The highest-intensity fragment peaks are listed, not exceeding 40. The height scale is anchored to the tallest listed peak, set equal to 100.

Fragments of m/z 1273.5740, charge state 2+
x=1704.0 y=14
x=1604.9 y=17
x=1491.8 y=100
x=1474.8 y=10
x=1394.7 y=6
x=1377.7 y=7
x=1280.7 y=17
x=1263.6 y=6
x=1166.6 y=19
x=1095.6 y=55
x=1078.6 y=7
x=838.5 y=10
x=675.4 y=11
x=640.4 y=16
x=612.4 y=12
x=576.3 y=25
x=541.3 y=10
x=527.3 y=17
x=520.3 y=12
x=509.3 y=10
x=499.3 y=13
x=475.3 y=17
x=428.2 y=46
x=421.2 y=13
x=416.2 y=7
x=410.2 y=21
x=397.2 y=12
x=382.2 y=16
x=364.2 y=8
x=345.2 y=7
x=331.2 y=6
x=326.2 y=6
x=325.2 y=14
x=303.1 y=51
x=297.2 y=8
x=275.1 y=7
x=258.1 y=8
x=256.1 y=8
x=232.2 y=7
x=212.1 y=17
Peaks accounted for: {"232.2": "y2 +GR", "475.3": "y4 +GW", "576.3": "y5 +T", "675.4": "y6 +V", "838.5": "y7 +Y", "1095.6": "y9 +PC[+57.0215]", "1166.6": "y10 +A", "1280.7": "y11 +N", "1394.7": "y12 +N", "1491.8": "y13 +P", "1604.9": "y14 +L", "1704.0": "y15 +V", "303.1": "b3 +AAC[+57.0215]", "416.2": "b4 +L", "1078.6": "y9-NH3", "1263.6": "y11-NH3", "1377.7": "y12-NH3", "1474.8": "y13-NH3", "275.1": "a3"}
First choice: AAC[+57.0215]LPASGDVLPNNAPC[+57.0215]YVTGWGR (confidence 0.99)
Theoretical neutral mass: 2545.1842 Da | Precursor error: -19.9 ppm | Share of listed intensity explained: 58% | Neutral mass: 2545.133 Da | Order not fixed by the main ion series: A1-C3, P5-D9, P16-C17, G21-W22, G23-R24

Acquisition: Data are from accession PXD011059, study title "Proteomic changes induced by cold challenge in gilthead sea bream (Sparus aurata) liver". The origin of the sample is Sparus aurata. The proteins were cleaved with trypsin. Instrument for these spectra: Q-Tof Ultima. The fragment scans are low resolution (about ±0.5 m/z).